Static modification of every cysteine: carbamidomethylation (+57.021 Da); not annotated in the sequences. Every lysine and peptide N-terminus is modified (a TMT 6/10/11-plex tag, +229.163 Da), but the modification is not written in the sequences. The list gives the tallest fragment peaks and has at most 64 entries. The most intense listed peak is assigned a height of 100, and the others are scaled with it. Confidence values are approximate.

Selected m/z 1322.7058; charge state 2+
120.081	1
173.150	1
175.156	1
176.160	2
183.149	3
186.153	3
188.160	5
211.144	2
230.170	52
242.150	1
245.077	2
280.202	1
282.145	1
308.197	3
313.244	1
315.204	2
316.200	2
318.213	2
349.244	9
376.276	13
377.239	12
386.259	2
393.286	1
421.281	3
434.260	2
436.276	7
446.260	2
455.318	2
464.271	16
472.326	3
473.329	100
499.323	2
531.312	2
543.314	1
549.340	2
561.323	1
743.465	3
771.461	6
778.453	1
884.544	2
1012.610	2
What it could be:
- FSPPILQLDEVDFYYDPK (0.90)
Mods: only the fixed ones; Formula: C121[13C]8H188N22[15N]2O35; Calculated mass: 2643.3878 Da; Precursor mass error: +3.5 ppm; Share of listed intensity explained: 88%; Backbone bonds with an ion: 8 of 17; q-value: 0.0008; Source protein: ATP-binding cassette sub-family F member 3 (Abcf3, Q8K268)
Ions assigned:
473.329  y2
230.170  intact tag
464.271  b2
376.276  y1
377.239  b1
349.244  a1
436.276  a2
771.461  b5
421.281  int(PPIL)
183.149  int(PI-CO)
743.465  a5
308.197  int(PPI)
446.260  b2-H2O
549.340  int(PPILQ)
884.544  b6
455.318  y2-H2O
211.144  int(PI)
1012.610  b7
245.077  int(DE)
242.150  int(LQ)
543.314  b3-H2O
120.081  F immonium
282.145  int(SPP)
561.323  b3

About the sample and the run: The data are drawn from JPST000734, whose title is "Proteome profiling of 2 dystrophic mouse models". Source organism: Mus musculus. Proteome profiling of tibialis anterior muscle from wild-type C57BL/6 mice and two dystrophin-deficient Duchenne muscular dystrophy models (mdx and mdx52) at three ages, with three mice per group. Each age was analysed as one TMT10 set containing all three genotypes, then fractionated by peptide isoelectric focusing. Cleavage enzyme: trypsin. The instrument was Q Exactive, and the fragmentation method was HCD.